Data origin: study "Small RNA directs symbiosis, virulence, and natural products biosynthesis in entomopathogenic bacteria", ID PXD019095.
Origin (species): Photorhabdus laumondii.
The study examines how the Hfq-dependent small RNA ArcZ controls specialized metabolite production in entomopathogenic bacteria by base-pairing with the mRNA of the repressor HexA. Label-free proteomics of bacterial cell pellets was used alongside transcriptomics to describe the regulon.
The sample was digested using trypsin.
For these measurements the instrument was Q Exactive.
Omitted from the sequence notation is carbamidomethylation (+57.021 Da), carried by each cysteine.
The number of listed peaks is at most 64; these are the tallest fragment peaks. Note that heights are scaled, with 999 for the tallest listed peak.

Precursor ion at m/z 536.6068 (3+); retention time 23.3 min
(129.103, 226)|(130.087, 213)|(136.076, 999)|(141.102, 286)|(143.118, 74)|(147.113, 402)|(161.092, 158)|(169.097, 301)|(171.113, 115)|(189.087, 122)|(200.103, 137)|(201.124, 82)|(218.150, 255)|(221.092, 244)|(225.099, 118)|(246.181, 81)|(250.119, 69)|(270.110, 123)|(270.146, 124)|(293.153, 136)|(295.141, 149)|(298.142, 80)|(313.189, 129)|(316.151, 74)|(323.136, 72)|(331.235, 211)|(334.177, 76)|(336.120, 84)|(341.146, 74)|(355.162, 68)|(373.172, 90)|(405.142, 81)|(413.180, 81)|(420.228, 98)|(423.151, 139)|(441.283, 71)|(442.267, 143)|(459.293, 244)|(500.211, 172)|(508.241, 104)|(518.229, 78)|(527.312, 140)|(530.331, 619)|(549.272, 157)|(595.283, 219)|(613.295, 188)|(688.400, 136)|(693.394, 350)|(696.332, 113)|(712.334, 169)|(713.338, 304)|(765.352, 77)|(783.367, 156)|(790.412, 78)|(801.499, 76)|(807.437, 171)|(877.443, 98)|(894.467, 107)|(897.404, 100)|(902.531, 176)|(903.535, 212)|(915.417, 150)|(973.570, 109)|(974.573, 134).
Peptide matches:
1. TSSHSLTSNYAQLAK [0.99]
Calculated mass: 1606.7951 Da
Error: +2.2 ppm
Protein: Transporter substrate-binding domain-containing protein (GPY51_10260, A0A6L9JN91)
Protein positions: 143-157
Protein's organism: Photorhabdus laumondii
Annotated peaks:
ion	m/z
y1-H2O	129.103
y1-NH3	130.087
imm. Y	136.076
y1	147.113
a2	161.092
b2	189.087
internal AQ	200.103
y2-NH3	201.124
y2	218.150
internal SH	225.099
b6-H2O(2+)	298.142
internal AQL	313.189
y3	331.235
b4	413.180
y4-H2O	441.283
y4-NH3	442.267
y4	459.293
b5	500.211
y5	530.331
b6-H2O	595.283
b6	613.295
y6	693.394
b7-H2O	696.332
b8-H2O	783.367
y7-NH3	790.412
y7	807.437
y8-NH3	877.443
y8	894.467
b9-H2O	897.404
b9	915.417